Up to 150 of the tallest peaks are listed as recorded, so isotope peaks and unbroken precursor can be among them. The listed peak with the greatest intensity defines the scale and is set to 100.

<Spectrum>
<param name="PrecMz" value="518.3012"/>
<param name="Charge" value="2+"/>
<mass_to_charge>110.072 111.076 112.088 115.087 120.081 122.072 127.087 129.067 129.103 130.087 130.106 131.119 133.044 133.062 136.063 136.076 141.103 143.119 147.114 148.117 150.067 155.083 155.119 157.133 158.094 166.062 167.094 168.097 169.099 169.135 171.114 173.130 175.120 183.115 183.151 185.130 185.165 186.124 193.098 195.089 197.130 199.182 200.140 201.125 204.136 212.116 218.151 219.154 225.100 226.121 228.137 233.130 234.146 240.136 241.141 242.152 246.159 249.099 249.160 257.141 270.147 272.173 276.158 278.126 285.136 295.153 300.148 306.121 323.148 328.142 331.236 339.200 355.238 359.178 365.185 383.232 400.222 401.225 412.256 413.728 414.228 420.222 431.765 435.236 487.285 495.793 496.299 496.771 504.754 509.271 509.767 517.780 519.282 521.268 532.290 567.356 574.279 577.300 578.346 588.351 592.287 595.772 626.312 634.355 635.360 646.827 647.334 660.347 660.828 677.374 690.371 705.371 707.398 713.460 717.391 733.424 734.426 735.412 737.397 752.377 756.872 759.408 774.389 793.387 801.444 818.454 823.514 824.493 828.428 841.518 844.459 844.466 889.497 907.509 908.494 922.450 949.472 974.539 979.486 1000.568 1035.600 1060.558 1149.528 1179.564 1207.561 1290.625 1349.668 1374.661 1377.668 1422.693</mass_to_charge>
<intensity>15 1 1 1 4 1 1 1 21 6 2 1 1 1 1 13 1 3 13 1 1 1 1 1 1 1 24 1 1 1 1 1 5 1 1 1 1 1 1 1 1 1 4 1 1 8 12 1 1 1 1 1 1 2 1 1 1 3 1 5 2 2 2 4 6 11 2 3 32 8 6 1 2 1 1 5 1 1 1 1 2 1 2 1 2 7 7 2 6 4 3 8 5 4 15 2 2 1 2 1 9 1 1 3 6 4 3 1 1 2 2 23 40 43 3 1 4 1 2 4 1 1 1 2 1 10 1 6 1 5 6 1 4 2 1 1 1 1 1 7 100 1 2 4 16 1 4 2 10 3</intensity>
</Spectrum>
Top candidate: [Carbamidomethyl]-HQPTAIIAK (0.45) or H[Carbamidomethyl]QPTAIIAK (0.40)
These differ only in where the modification sits.
Species: Homo sapiens
Identified fragments (top candidate):
- y1, 147.114
- y2, 218.151
- y3, 331.236
- y7, 713.460
- y8, 841.518
- b1, 195.089
- b2, 323.148
- b5, 592.287
- b6, 705.371
- b7, 818.454
- b8, 889.497
- y1-H2O, 129.103
- y1-NH3, 130.087
- y2-H2O, 200.140
- y2-NH3, 201.125
- y8-H2O, 823.514
- y8-NH3, 824.493
- y8-H2O++, 412.256
- b2-NH3, 306.121
- b5-H2O, 574.279
- a1, 167.094
- a2, 295.153
- a6, 677.374
- p, 1035.600
- int PTA, 270.147
- int PTAI, 383.232
- int PTAIIA, 567.356
- H immonium, 110.072
- H immonium isotope, 111.076
- y1-H2O isotope, 130.106
- y1 isotope, 148.117
- a1 isotope, 168.097
- y2 isotope, 219.154

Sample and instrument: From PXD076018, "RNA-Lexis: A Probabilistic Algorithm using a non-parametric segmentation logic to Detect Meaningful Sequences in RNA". This one is from Homo sapiens. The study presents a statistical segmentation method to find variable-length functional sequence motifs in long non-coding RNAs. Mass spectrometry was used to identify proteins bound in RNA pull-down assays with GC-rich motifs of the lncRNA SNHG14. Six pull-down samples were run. Protease for the digest: trypsin. Acquired on Orbitrap Exploris 480. Where isotope peaks gave a fragment's charge, it was converted to its singly charged m/z.